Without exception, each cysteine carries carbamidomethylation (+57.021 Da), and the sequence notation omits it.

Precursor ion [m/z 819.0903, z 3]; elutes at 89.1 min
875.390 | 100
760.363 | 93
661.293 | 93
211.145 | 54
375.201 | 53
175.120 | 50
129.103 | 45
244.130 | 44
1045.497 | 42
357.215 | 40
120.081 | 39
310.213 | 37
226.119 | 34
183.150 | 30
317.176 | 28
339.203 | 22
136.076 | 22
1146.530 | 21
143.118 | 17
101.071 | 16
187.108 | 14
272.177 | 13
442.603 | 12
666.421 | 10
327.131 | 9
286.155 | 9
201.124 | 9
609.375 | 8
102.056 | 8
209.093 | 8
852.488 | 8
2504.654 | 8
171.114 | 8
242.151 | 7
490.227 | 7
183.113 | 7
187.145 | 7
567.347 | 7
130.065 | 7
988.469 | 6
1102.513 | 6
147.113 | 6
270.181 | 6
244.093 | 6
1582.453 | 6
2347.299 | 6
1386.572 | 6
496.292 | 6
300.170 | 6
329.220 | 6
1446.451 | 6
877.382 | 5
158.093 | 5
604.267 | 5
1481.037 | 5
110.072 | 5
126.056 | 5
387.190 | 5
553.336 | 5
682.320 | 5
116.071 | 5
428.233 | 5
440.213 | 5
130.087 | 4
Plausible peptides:
1. DKIPIVWLQDTTGIDVGNDAER | 99%
Modified residues: none; Theoretical neutral mass: 2454.2391 Da; Precursor mass error: +4.1 ppm; Matched intensity: 74%; Protein: Glutaconyl-CoA decarboxylase subunit alpha (HMPREF9195_01433, A0AA87TER5); Residues: 403-424
Fragment annotation: 175.12 = y1, 375.20 = y3, 490.23 = y4, 604.27 = y5, 661.29 = y6, 760.36 = y7, 875.39 = y8, 988.47 = y9, 1045.50 = y10, 1146.53 = y11, 244.13 = b2, 357.22 = b3, 567.35 = b5, 666.42 = b6, 158.09 = y1-NH3, 286.16 = y2-H2O, 226.12 = b2-H2O, 339.20 = b3-H2O, 329.22 = a3, 143.12 = int. GI-CO, 171.11 = int. GI, 183.15 = int. IP-CO, 211.15 = int. IP, 242.15 = int. LQ, 244.09 = int. QD, 272.18 = int. WL-CO, 300.17 = int. WL, 310.21 = int. PIV, 387.19 = int. TGID, 428.23 = int. WLQ, 496.29 = int. PIVW, 609.38 = int. PIVWL, 101.07 = imm(Q), 102.06 = imm(E)

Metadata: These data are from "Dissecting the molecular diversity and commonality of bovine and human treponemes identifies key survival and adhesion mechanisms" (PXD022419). Sample details: organism: Treponema sp. T19; material: cell pellet. The peptides result from digestion with trypsin. Spectra were acquired on Q Exactive.